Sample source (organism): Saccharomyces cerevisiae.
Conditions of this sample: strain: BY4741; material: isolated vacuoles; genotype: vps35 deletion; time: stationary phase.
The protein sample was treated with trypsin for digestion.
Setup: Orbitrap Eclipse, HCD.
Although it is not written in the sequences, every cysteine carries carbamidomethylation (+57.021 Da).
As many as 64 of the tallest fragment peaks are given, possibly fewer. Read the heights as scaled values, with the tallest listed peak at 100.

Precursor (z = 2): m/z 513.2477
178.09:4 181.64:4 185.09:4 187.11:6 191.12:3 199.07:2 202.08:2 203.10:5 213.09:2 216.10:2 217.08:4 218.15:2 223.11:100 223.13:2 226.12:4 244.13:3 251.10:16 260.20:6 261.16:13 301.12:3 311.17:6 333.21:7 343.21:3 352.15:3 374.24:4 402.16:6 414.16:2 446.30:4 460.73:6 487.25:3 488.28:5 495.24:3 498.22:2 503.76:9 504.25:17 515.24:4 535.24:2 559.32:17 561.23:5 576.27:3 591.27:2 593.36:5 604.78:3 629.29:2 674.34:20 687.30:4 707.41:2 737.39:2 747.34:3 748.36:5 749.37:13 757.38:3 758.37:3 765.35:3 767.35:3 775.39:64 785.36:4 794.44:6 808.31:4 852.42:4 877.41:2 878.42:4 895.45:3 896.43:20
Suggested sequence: SYTDANINK (confidence 99%)
Formula: C43H68N12O17 | Calculated mass: 1024.4825 Da | Error: -1.6 ppm | Share of listed intensity explained: 56% | Bond coverage: 6 of 8 | Protein match: Cytochrome c isoform 2 (CYC7, P00045) | Protein's organism: Saccharomyces cerevisiae | Precursor neutral mass: 1024.481 Da
Fragment annotation: 261.16 (y2) | 374.24 (y3) | 488.28 (y4) | 559.32 (y5) | 674.34 (y6) | 775.39 (y7) | 251.10 (b2) | 352.15 (b3) | 244.13 (y2-NH3) | 757.38 (y7-H2O) | 758.37 (y7-NH3) | 460.73 (y8-H2O^2) | 223.11 (a2) | 199.07 (TD-H2O internal) | 217.08 (TD internal) | 301.12 (DAN internal) | 402.16 (TDAN internal)